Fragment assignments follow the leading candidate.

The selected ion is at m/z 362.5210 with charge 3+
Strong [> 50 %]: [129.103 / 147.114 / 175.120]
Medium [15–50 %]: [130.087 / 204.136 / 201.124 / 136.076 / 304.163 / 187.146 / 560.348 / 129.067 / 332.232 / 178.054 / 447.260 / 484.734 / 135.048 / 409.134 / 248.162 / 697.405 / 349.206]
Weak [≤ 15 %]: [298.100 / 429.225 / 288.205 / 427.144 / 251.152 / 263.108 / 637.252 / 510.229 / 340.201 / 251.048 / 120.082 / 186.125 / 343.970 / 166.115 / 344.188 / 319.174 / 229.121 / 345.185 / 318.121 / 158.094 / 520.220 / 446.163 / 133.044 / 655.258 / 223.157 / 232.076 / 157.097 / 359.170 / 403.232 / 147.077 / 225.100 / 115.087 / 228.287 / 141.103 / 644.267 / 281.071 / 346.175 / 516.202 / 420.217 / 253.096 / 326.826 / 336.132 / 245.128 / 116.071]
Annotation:
129.103,y1-H2O
147.114,y1
130.087,y1-NH3
204.136,y2
201.124,a2
560.348,y5
332.232,y3
447.260,y4
484.734,y8-H2O 2+
409.134,int(EC[Carbamidomethyl]H-H2O)
697.405,y6
349.206,y6 2+
429.225,y7 2+
427.144,int(EC[Carbamidomethyl]H)
340.201,y6-H2O 2+
186.125,y2-H2O
229.121,b2
133.044,immonium C(cam)
420.217,y7-H2O 2+
Putative IDs:
- VEC[Carbamidomethyl]HLDKGK (confidence 99%)
Modified residues: carbamidomethylation on C3 | Molecular formula: C45H76N14O15S | Theoretical neutral mass: 1084.5335 Da | Matched intensity: 47% | Bond coverage: 7 of 8 | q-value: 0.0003 | From protein: SHSP domain-containing protein (101741436, A0A8R1XGB9) | Location: 130-138 | Residues the ladder does not order: V1-E2

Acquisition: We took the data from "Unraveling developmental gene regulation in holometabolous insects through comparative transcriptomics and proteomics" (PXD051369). The sample originates from Bombyx mori. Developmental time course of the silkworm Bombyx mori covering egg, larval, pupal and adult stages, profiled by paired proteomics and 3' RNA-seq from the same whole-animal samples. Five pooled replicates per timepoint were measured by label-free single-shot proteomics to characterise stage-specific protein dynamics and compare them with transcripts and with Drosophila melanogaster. Digestion enzyme: trypsin. Measured on Orbitrap Exploris 480 (HCD).